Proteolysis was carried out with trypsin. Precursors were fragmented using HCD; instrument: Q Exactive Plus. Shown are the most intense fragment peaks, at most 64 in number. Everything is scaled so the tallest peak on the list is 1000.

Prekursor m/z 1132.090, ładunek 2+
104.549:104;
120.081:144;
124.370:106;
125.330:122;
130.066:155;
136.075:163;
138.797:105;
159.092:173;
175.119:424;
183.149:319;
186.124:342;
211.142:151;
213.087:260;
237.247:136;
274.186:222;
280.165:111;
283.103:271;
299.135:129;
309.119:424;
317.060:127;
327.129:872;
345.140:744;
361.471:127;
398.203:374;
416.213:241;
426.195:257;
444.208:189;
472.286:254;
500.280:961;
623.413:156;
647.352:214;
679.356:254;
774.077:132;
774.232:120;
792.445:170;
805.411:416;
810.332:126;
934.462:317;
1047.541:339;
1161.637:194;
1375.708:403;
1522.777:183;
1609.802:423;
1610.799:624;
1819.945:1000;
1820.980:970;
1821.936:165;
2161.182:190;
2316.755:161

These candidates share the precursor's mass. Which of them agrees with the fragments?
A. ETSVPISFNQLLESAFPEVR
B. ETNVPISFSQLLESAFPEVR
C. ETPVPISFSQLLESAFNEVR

Selected: B, ETNVPISFSQLLESAFPEVR.

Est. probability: 0.99
Marked peaks: 120.08 [Imm-F], 175.12 [y1], 183.15 [int. PI-CO], 211.14 [int. PI], 213.09 [b2-H2O], 274.19 [y2], 327.13 [b3-H2O], 345.14 [b3], 416.21 [a4], 426.20 [b4-H2O], 444.21 [b4], 500.28 [y4], 647.35 [y5], 679.36 [y12-H2O 2+], 805.41 [y7], 934.46 [y8], 1047.54 [y9], 1375.71 [y12], 1522.78 [y13], 1609.80 [y14], 1610.80 [y14 13C], 1819.95 [y16]